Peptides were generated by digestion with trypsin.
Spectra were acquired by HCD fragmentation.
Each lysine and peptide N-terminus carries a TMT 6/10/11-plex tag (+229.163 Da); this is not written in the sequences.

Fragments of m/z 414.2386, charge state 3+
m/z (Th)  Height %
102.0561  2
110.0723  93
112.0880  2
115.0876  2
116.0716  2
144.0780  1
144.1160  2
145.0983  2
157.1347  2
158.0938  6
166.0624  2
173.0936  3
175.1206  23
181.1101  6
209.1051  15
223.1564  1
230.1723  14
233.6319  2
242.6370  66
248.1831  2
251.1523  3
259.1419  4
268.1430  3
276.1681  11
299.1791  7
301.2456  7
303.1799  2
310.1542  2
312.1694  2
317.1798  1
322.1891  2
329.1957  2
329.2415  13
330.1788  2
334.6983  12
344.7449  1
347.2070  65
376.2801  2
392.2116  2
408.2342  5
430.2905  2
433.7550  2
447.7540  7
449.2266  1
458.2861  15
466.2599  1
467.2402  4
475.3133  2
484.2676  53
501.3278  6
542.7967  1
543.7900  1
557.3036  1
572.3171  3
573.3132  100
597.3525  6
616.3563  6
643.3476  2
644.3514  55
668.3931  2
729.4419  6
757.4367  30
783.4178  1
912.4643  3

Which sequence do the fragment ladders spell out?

The precursor appears at m/z 414.2386 with charge 3+; its neutral mass is 1239.694 Da.

y series, reading in from the C-terminus, initial value water plus a proton (19.018):
y1 175.1206: +156.1028 = R
y2 276.1681: +101.0475 = T
y3 347.2070: +71.0389 = A
y4 484.2676: +137.0606 = H
y5 597.3525: +113.0849 = L/I
y6 668.3931: +71.0406 = A
y7 783.4178: +115.0247 = D
y8 912.4643: +129.0465 = E
Gap between the last y ion and the whole peptide (MH+): 328.24 = V with the terminal +229.16

b fragments, read from the N-terminus, starting with one proton (1.007):
b1 329.2415: +328.2342 = V with the terminal +229.16
b2 458.2861: +129.0446 = E
b3 573.3132: +115.0271 = D
b4 644.3514: +71.0382 = A
b5 757.4367: +113.0853 = L/I

The match is VEDALHATR (calculated mass 1239.677 Da). The steps do not tell L from I, so the letters chosen there are not shown by the ladders.

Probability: 0.99
Fragment annotation: 175.1206: y_1, 276.1681: y_2, 347.2070: y_3, 484.2676: y_4, 242.6370: y_4(2+), 597.3525: y_5, 299.1791: y_5(2+), 668.3931: y_6, 334.6983: y_6(2+), 783.4178: y_7, 392.2116: y_7(2+), 912.4643: y_8, 329.2415: b_1, 458.2861: b_2, 573.3132: b_3, 644.3514: b_4, 757.4367: b_5, 447.7540: b_6(2+), 158.0938: y_1-17, 259.1419: y_2-17, 329.1957: y_3-18, 330.1788: y_3-17, 466.2599: y_4-18, 467.2402: y_4-17, 233.6319: y_4-18(2+), 301.2456: a_1, 430.2905: a_2, 616.3563: a_4, 729.4419: a_5, 408.2342: prec-18(3+), 145.0983: int. AT-28, 173.0936: int. AT, 181.1101: int. HA-28, 209.1051: int. HA, 223.1564: int. LH-28, 251.1523: int. LH, 310.1542: int. HAT, 322.1891: int. ALH, 102.0561: E immonium, 110.0723: H immonium, 112.0880: R-17 immonium, 230.1723: intact tag